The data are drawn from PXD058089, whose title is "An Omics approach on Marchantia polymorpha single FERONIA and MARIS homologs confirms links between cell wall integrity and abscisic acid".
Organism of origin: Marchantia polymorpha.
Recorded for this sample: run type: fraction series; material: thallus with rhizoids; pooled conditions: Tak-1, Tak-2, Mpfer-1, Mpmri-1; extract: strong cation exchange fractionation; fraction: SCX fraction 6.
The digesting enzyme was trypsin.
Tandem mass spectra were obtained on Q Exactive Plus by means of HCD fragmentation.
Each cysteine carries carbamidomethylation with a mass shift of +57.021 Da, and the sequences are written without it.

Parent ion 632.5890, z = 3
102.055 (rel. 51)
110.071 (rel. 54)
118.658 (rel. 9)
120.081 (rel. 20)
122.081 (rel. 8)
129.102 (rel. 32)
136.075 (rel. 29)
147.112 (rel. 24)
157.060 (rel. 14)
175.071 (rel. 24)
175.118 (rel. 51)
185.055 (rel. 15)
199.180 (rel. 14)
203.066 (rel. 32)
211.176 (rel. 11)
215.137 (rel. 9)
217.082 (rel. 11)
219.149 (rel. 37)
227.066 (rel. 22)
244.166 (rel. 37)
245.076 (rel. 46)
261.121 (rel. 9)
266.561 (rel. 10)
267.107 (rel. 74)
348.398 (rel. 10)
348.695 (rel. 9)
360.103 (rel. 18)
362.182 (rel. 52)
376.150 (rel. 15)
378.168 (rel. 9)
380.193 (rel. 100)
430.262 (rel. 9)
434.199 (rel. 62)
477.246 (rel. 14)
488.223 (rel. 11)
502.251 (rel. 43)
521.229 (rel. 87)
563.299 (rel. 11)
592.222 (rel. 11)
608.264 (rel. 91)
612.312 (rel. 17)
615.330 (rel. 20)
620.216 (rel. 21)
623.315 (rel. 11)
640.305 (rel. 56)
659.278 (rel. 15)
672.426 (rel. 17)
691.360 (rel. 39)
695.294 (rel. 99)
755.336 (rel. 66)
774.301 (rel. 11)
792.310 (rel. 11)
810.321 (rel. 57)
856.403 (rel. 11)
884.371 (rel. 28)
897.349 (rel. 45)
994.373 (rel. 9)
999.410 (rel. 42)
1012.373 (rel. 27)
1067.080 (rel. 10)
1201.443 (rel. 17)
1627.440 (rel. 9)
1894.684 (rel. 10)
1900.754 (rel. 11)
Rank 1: HELPYDEDSDSSSGSDR
Confidence: 99%
Modified residues: none | Elemental formula: C75H110N22O36 | Monoisotopic mass: 1894.7453 Da | Precursor error: -0.1 ppm | Matched intensity: 75% | Bonds covered: 13 of 16 | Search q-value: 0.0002 | Residues the ladder does not order: H1-E2, G14-D16
Marked peaks: 175.118: y1, 434.199: y4, 521.229: y5, 261.121: y5++, 608.264: y6, 695.294: y7, 810.321: y8, 897.349: y9, 1012.373: y10, 267.107: b2, 380.193: b3, 477.246: b4, 640.305: b5, 755.336: b6, 378.168: b6++, 884.371: b7, 999.410: b8, 1201.443: b10, 792.310: y8-H2O, 994.373: y10-H2O, 620.216: y12-NH3++, 362.182: b3-H2O, 592.222: b10-H2O++, 612.312: a5, 157.060: internal SS-H2O, 175.071: internal SS, 185.055: internal DS-H2O, 203.066: internal DS, 217.082: internal DE-CO, 227.066: internal DE-H2O, 245.076: internal DE, 360.103: internal DED, 376.150: internal PYD, 102.055: E immonium, 110.071: H immonium, 136.075: Y immonium